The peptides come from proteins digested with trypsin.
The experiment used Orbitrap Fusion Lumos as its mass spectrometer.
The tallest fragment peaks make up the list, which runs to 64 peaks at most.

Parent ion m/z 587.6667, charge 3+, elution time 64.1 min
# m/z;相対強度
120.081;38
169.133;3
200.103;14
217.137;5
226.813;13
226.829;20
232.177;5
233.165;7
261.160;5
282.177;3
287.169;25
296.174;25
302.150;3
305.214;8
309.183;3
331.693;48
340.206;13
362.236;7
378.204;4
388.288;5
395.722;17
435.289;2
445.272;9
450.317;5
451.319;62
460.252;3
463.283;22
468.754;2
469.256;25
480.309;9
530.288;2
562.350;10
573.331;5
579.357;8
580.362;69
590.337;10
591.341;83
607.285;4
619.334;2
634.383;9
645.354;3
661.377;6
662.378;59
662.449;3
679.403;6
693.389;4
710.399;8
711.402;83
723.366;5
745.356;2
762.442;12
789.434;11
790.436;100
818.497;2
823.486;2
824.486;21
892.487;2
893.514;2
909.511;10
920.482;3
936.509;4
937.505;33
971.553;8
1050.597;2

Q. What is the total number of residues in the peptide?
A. A total of 10 residues.

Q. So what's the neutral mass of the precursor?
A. A neutral mass of 1759.978 Da follows from (m/z − 1.00728) × 3.

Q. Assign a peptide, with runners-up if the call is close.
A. (+304.21)-GTQAQFIMEK(+304.21) - 0.99

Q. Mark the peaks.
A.
120.081 imm. F
200.103 QA internal
233.165 FI-CO internal
261.160 FI internal
305.214 whole tag
362.236 b(1)
435.289 a(2)
445.272 b(2)-H2O
451.319 y(1)
460.252 AQFI internal
463.283 b(2)
562.350 y(2)-H2O
573.331 b(3)-H2O
580.362 y(2)
591.341 b(3)
634.383 a(4)
645.354 b(4)-NH3
662.378 b(4)
693.389 y(3)-H2O
711.402 y(3)
762.442 a(5)
790.436 b(5)
824.486 y(4)
909.511 a(6)
920.482 b(6)-NH3
937.505 b(6)
971.553 y(5)
1050.597 b(7)

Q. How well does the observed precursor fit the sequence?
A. Since the calculated m/z is 587.6669, the error works out to -0.3 ppm.

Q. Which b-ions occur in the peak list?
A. b1, b2, b3, b4, b5, b6 and b7.